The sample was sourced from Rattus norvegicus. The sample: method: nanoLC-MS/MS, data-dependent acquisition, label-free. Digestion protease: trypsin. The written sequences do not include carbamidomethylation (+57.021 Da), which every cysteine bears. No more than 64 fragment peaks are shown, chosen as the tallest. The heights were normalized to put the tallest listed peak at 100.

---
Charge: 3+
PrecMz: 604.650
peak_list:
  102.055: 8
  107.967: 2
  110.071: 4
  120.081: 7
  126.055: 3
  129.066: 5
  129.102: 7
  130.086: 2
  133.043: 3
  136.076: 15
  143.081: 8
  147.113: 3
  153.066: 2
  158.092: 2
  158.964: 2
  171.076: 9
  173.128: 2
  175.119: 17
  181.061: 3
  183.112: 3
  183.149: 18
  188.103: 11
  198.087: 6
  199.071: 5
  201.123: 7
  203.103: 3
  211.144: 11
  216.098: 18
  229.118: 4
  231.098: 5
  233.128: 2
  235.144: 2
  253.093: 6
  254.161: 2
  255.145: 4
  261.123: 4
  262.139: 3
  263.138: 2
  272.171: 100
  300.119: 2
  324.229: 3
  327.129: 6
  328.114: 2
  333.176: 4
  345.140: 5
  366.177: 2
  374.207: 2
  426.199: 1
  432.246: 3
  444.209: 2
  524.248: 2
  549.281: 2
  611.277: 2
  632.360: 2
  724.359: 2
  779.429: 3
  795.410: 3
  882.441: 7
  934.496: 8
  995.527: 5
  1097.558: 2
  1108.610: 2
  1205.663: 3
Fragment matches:
immonium E	102.055
immonium H	110.071
immonium Y	136.076
y1-NH3	158.092
internal LS-CO	173.128
y1	175.119
internal LS-H2O	183.112
internal PI-CO	183.149
a2	188.103
b2-H2O	198.087
b2-NH3	199.071
internal LS	201.123
internal TE-CO	203.103
internal PI	211.144
b2	216.098
internal EV	229.118
internal TE	231.098
internal YP-CO	233.128
internal VY-CO	235.144
internal HD	253.093
y2-H2O	254.161
y2-NH3	255.145
internal YP	261.123
internal VY	263.138
y2	272.171
internal PIL	324.229
b3-H2O	327.129
b3-NH3	328.114
b3	345.140
internal LHD	366.177
internal YPI	374.207
b4-H2O	426.199
b4	444.209
y7	795.410
y8	882.441
y9	995.527
y10	1108.610
y11	1205.663
Candidate sequences:
- NTEVYPILSSALHDPR [high]
Mods: none
Chemical formula: C80H126N22O26
Backbone bonds with an ion: 10 of 15
Residues the ladder does not order: N1-T2, S10-D14